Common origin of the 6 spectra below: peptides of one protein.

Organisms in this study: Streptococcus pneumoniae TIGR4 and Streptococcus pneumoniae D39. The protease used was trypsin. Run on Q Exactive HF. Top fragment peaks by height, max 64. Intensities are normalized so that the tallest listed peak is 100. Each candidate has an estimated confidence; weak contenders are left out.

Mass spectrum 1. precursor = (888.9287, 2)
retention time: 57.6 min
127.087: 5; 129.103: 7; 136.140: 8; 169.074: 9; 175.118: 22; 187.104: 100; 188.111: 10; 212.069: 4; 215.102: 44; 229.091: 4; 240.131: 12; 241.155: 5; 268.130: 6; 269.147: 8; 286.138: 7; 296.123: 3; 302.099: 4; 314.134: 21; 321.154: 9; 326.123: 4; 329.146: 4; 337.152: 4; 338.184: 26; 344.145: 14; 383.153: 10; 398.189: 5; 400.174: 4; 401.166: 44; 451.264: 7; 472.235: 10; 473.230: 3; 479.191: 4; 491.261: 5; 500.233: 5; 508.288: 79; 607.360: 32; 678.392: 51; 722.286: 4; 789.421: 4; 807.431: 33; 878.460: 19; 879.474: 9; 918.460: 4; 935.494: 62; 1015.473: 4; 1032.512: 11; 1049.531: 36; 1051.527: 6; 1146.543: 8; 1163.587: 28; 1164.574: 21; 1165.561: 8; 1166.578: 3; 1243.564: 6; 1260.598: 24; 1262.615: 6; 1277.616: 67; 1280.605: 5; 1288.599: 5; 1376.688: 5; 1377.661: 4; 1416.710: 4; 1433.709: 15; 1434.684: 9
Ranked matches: {"DVEGVNNNGAEAVGLYR": 0.99}
Ion assignments:
127.087: 5 ?; 129.103: 7 ?; 136.140: 8 ?; 169.074: 9 ?; 175.118: 22 y1; 187.104: 100 ?; 188.111: 10 ?; 212.069: 4 ?; 215.102: 44 b2; 229.091: 4 NN internal; 240.131: 12 ?; 241.155: 5 ?; 268.130: 6 VEG-H2O internal; 269.147: 8 ?; 286.138: 7 VEG internal; 296.123: 3 ?; 302.099: 4 ?; 314.134: 21 ?; 321.154: 9 y2-NH3; 326.123: 4 ?; 329.146: 4 GAEA internal; 337.152: 4 ?; 338.184: 26 y2; 344.145: 14 b3; 383.153: 10 b4-H2O; 398.189: 5 ?; 400.174: 4 ?; 401.166: 44 b4; 451.264: 7 y3; 472.235: 10 ?; 473.230: 3 ?; 479.191: 4 ?; 491.261: 5 y4-NH3; 500.233: 5 b5; 508.288: 79 y4; 607.360: 32 y5; 678.392: 51 y6; 722.286: 4 ?; 789.421: 4 y7-H2O; 807.431: 33 y7; 878.460: 19 y8; 879.474: 9 ?; 918.460: 4 y9-NH3; 935.494: 62 y9; 1015.473: 4 ?; 1032.512: 11 y10-NH3; 1049.531: 36 y10; 1051.527: 6 ?; 1146.543: 8 y11-NH3; 1163.587: 28 y11; 1164.574: 21 ?; 1165.561: 8 ?; 1166.578: 3 ?; 1243.564: 6 ?; 1260.598: 24 y12-NH3; 1262.615: 6 ?; 1277.616: 67 y12; 1280.605: 5 ?; 1288.599: 5 ?; 1376.688: 5 y13; 1377.661: 4 ?; 1416.710: 4 ?; 1433.709: 15 y14; 1434.684: 9 ?

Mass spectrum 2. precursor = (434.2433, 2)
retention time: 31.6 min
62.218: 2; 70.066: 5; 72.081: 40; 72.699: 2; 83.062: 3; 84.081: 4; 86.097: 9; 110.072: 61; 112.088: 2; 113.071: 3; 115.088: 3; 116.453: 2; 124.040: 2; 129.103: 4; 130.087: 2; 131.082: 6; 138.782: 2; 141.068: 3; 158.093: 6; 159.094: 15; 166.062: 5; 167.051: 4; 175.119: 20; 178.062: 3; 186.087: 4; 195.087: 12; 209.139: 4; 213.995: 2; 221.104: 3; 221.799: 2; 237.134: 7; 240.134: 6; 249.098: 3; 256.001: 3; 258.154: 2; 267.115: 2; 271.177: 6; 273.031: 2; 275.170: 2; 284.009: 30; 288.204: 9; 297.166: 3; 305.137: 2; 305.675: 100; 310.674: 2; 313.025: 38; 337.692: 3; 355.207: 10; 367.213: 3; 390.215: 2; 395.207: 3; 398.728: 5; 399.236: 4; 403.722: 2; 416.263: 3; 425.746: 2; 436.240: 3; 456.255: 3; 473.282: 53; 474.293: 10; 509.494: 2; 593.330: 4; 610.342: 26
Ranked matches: {"ASVHGQLR": 0.99}
Ion assignments:
62.218: 2 ?; 70.066: 5 ?; 72.081: 40 V immonium; 72.699: 2 ?; 83.062: 3 ?; 84.081: 4 ?; 86.097: 9 L/I immonium; 110.072: 61 H immonium; 112.088: 2 R-NH3 immonium; 113.071: 3 ?; 115.088: 3 ?; 116.453: 2 ?; 124.040: 2 ?; 129.103: 4 ?; 130.087: 2 ?; 131.082: 6 a2; 138.782: 2 ?; 141.068: 3 b2-H2O; 158.093: 6 y1-NH3; 159.094: 15 ?; 166.062: 5 ?; 167.051: 4 ?; 175.119: 20 y1; 178.062: 3 ?; 186.087: 4 GQ internal; 195.087: 12 HG internal; 209.139: 4 VH-CO internal; 213.995: 2 ?; 221.104: 3 ?; 221.799: 2 ?; 237.134: 7 VH internal; 240.134: 6 b3-H2O; 249.098: 3 ?; 256.001: 3 ?; 258.154: 2 ?; 267.115: 2 ?; 271.177: 6 y2-NH3; 273.031: 2 ?; 275.170: 2 ?; 284.009: 30 ?; 288.204: 9 y2; 297.166: 3 y5-NH3++; 305.137: 2 ?; 305.675: 100 y5++; 310.674: 2 ?; 313.025: 38 ?; 337.692: 3 ?; 355.207: 10 y6++; 367.213: 3 ?; 390.215: 2 y7-NH3++; 395.207: 3 b4; 398.728: 5 y7++; 399.236: 4 y3-NH3; 403.722: 2 ?; 416.263: 3 y3; 425.746: 2 ?; 436.240: 3 ?; 456.255: 3 y4-NH3; 473.282: 53 y4; 474.293: 10 ?; 509.494: 2 ?; 593.330: 4 ?; 610.342: 26 y5

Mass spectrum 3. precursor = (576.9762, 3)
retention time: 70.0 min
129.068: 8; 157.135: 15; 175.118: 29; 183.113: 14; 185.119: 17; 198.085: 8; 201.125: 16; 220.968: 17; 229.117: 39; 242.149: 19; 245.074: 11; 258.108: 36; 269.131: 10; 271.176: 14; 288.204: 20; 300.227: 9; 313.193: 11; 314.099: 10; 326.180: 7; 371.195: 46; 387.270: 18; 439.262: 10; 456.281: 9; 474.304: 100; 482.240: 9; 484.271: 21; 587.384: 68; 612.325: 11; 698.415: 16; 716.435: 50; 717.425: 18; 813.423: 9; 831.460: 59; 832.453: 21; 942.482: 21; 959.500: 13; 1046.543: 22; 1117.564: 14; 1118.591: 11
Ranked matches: {"LDAALQASQDELSVIR": 0.99}
Ion assignments:
129.068: 8 ?; 157.135: 15 ?; 175.118: 29 y1; 183.113: 14 ?; 185.119: 17 ?; 198.085: 8 ?; 201.125: 16 a2; 220.968: 17 ?; 229.117: 39 b2; 242.149: 19 LQ internal; 245.074: 11 DE internal; 258.108: 36 DAA internal; 269.131: 10 ?; 271.176: 14 y2-NH3; 288.204: 20 y2; 300.227: 9 ?; 313.193: 11 ?; 314.099: 10 ?; 326.180: 7 ?; 371.195: 46 b4; 387.270: 18 y3; 439.262: 10 ?; 456.281: 9 a5; 474.304: 100 y4; 482.240: 9 ?; 484.271: 21 b5; 587.384: 68 y5; 612.325: 11 b6; 698.415: 16 y6-H2O; 716.435: 50 y6; 717.425: 18 ?; 813.423: 9 ?; 831.460: 59 y7; 832.453: 21 ?; 942.482: 21 y8-NH3; 959.500: 13 y8; 1046.543: 22 y9; 1117.564: 14 y10; 1118.591: 11 ?

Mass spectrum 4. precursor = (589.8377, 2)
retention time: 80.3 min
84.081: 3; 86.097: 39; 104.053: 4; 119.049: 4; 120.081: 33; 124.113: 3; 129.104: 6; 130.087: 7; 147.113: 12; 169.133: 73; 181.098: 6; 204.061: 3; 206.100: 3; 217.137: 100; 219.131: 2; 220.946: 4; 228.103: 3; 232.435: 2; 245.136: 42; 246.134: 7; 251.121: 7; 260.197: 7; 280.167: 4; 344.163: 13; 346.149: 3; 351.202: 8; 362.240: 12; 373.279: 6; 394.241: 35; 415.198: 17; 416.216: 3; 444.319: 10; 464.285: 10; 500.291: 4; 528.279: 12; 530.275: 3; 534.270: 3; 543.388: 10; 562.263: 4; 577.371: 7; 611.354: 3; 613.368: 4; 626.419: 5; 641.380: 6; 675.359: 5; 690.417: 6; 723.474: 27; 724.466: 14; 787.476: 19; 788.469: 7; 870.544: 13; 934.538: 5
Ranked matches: {"IMFPM[Oxidation]VALLK": 0.99}
Ion assignments:
84.081: 3 K-NH3 immonium; 86.097: 39 L/I immonium; 104.053: 4 M immonium; 119.049: 4 ?; 120.081: 33 F immonium; 124.113: 3 ?; 129.104: 6 y1-H2O; 130.087: 7 y1-NH3; 147.113: 12 y1; 169.133: 73 ?; 181.098: 6 ?; 204.061: 3 ?; 206.100: 3 ?; 217.137: 100 a2; 219.131: 2 ?; 220.946: 4 ?; 228.103: 3 ?; 232.435: 2 ?; 245.136: 42 ?; 246.134: 7 ?; 251.121: 7 ?; 260.197: 7 y2; 280.167: 4 ?; 344.163: 13 PM[Oxidation]V internal; 346.149: 3 ?; 351.202: 8 ?; 362.240: 12 y7-CH4SO++; 373.279: 6 y3; 394.241: 35 y7++; 415.198: 17 ?; 416.216: 3 ?; 444.319: 10 y4; 464.285: 10 ?; 500.291: 4 ?; 528.279: 12 ?; 530.275: 3 ?; 534.270: 3 ?; 543.388: 10 y5; 562.263: 4 ?; 577.371: 7 ?; 611.354: 3 ?; 613.368: 4 ?; 626.419: 5 ?; 641.380: 6 ?; 675.359: 5 ?; 690.417: 6 y6; 723.474: 27 y7-CH4SO; 724.466: 14 ?; 787.476: 19 y7; 788.469: 7 ?; 870.544: 13 y8-CH4SO; 934.538: 5 y8

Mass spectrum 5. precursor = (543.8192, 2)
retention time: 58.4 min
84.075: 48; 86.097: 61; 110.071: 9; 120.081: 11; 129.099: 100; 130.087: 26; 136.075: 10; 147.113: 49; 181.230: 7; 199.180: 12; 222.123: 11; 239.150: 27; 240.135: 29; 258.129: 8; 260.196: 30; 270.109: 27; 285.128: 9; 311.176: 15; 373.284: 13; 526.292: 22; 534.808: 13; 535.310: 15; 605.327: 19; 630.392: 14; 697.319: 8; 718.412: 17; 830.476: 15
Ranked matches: {"QKAEWALLK": 0.99}
Ion assignments:
84.075: 48 ?; 86.097: 61 L/I immonium; 110.071: 9 ?; 120.081: 11 ?; 129.099: 100 ?; 130.087: 26 y1-NH3; 136.075: 10 ?; 147.113: 49 y1; 181.230: 7 ?; 199.180: 12 ?; 222.123: 11 ?; 239.150: 27 b2-H2O; 240.135: 29 b2-NH3; 258.129: 8 ?; 260.196: 30 y2; 270.109: 27 ?; 285.128: 9 ?; 311.176: 15 b3-NH3; 373.284: 13 y3; 526.292: 22 ?; 534.808: 13 precursor-H2O++; 535.310: 15 precursor-NH3++; 605.327: 19 ?; 630.392: 14 y5; 697.319: 8 b6-NH3; 718.412: 17 ?; 830.476: 15 y7

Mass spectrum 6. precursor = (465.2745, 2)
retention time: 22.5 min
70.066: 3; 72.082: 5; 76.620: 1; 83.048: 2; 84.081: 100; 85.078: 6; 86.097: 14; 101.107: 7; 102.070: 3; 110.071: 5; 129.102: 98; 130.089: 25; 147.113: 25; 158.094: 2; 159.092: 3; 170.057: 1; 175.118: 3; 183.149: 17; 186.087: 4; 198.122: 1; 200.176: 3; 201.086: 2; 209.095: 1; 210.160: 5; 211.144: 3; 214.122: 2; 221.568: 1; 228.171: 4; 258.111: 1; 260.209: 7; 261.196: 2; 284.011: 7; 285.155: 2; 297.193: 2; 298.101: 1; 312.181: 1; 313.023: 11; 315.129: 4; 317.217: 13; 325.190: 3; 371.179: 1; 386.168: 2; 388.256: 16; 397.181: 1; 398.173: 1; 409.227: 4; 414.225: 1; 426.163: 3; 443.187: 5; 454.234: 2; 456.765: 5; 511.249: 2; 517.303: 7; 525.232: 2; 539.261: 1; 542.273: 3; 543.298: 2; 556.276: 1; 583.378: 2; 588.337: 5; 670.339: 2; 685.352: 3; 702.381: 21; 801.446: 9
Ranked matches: {"KVNAEAGLK": 0.99}
Ion assignments:
70.066: 3 ?; 72.082: 5 V immonium; 76.620: 1 ?; 83.048: 2 ?; 84.081: 100 K-NH3 immonium; 85.078: 6 ?; 86.097: 14 L/I immonium; 101.107: 7 a1; 102.070: 3 ?; 110.071: 5 ?; 129.102: 98 y1-H2O; 130.089: 25 ?; 147.113: 25 y1; 158.094: 2 ?; 159.092: 3 ?; 170.057: 1 ?; 175.118: 3 ?; 183.149: 17 ?; 186.087: 4 ?; 198.122: 1 b4-H2O++; 200.176: 3 a2; 201.086: 2 ?; 209.095: 1 ?; 210.160: 5 b2-H2O; 211.144: 3 b2-NH3; 214.122: 2 ?; 221.568: 1 ?; 228.171: 4 b2; 258.111: 1 ?; 260.209: 7 ?; 261.196: 2 ?; 284.011: 7 ?; 285.155: 2 VNA internal; 297.193: 2 ?; 298.101: 1 ?; 312.181: 1 ?; 313.023: 11 ?; 315.129: 4 NAE internal; 317.217: 13 y3; 325.190: 3 b3-NH3; 371.179: 1 ?; 386.168: 2 NAEA internal; 388.256: 16 y4; 397.181: 1 ?; 398.173: 1 ?; 409.227: 4 ?; 414.225: 1 ?; 426.163: 3 ?; 443.187: 5 ?; 454.234: 2 ?; 456.765: 5 precursor-NH3++; 511.249: 2 ?; 517.303: 7 y5; 525.232: 2 ?; 539.261: 1 ?; 542.273: 3 ?; 543.298: 2 ?; 556.276: 1 ?; 583.378: 2 ?; 588.337: 5 y6; 670.339: 2 ?; 685.352: 3 y7-NH3; 702.381: 21 y7; 801.446: 9 y8

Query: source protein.
Phosphoenolpyruvate-protein phosphotransferase (ptsI, A0A0H2ZMY1, Streptococcus pneumoniae).

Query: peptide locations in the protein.
LDAALQASQDELSVIR (44-59), KVNAEAGLK (98-106), QKAEWALLK (251-259), DVEGVNNNGAEAVGLYR (282-298), ASVHGQLR (384-391), IMFPMVALLK (392-401).

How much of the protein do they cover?
The coverage comes to 69 of 577 residues, or 12%.